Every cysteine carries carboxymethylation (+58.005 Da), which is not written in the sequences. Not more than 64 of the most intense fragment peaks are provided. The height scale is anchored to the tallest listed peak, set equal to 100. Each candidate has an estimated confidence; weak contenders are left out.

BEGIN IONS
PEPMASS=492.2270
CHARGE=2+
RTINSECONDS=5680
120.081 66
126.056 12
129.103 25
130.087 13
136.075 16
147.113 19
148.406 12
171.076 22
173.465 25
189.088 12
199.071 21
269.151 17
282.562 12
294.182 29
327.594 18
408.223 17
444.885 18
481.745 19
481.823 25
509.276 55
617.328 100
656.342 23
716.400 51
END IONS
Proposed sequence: (-17.03)-QSEFTNFK
Conf.: confident
Lower-ranked matches: n/a
Chemical formula: C45H62N10O15
Calculated monoisotopic mass: 982.4396 Da
Organism: Homo sapiens
Order not fixed by the main ion series: Q1-S2
Annotated peaks:
| m/z | ion |
|---|---|
| 147.113 | y1+ |
| 294.182 | y2+ |
| 408.223 | y3+ |
| 509.276 | y4+ |
| 656.342 | y5+ |
| 199.071 | b2+ |
| 129.103 | y1-H2O+ |
| 130.087 | y1-NH3+ |
| 171.076 | a2+ |
| 120.081 | Imm-F |

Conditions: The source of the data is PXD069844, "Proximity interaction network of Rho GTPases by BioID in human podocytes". Species sampled: Homo sapiens. BioID proximity labelling in immortalized human podocytes with BirA-tagged RhoA, Rac1 and Cdc42 baits. Baits cover wild-type, nucleotide-free and constitutively active forms to map interactors of each nucleotide state. Sample conditions: material: immortalized podocytes, streptavidin pulldown; treatment: BioID bait Rac1; genotype: nucleotide-free mutant. Proteolysis: trypsin. Measured on Orbitrap Fusion.